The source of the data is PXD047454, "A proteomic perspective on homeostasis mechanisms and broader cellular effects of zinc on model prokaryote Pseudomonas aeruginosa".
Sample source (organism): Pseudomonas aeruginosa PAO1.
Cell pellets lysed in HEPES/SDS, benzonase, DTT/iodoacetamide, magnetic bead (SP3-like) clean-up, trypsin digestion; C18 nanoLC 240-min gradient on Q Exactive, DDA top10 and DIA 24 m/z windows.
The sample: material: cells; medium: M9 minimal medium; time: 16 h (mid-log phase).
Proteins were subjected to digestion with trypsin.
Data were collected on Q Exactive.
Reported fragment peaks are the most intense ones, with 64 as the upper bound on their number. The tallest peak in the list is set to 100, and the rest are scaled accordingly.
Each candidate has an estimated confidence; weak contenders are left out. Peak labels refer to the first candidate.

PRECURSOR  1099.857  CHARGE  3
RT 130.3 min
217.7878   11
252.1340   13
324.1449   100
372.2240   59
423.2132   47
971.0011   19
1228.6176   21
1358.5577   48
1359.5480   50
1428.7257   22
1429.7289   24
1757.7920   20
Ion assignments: 324.1449 b2, 372.2240 y4, 423.2132 b3, 1228.6176 y11, 1358.5577 b11, 1428.7257 y13, 1429.7289 y13 isotope
Leading candidate: WHVVADEDYQDPATEITVEDVQEQKPGAK - possible, 60%
Neutral mass: 3296.549 Da